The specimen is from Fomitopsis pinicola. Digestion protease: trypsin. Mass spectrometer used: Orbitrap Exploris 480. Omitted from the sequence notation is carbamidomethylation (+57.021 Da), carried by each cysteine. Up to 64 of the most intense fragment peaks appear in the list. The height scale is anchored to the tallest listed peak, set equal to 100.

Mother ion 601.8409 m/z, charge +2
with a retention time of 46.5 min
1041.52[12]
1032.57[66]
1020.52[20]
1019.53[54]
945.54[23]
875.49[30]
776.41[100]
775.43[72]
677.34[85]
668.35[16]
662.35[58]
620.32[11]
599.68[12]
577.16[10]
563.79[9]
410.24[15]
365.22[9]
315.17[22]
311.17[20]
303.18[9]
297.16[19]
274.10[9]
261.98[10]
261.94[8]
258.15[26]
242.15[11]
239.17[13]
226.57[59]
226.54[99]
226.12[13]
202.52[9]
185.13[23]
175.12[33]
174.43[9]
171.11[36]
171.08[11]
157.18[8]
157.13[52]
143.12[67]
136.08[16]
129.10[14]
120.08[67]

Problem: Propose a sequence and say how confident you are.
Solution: AVSGIISETVAR (confidence 99%)

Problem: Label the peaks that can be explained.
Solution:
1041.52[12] unknown
1032.57[66] y10
1020.52[20] unknown
1019.53[54] unknown
945.54[23] y9
875.49[30] unknown
776.41[100] unknown
775.43[72] y7
677.34[85] unknown
668.35[16] unknown
662.35[58] y6
620.32[11] unknown
599.68[12] unknown
577.16[10] unknown
563.79[9] unknown
410.24[15] b5-18
365.22[9] unknown
315.17[22] b4
311.17[20] unknown
303.18[9] unknown
297.16[19] b4-18
274.10[9] unknown
261.98[10] unknown
261.94[8] unknown
258.15[26] b3
242.15[11] unknown
239.17[13] unknown
226.57[59] unknown
226.54[99] unknown
226.12[13] unknown
202.52[9] unknown
185.13[23] unknown
175.12[33] y1
174.43[9] unknown
171.11[36] b2
171.08[11] unknown
157.18[8] unknown
157.13[52] unknown
143.12[67] a2
136.08[16] unknown
129.10[14] unknown
120.08[67] unknown
Looks chimeric with: ALGSVVGTACLR [z=2] - b2 185.13, b3 242.15, y5 620.32, y6 677.34, y7 776.41, y10 1019.53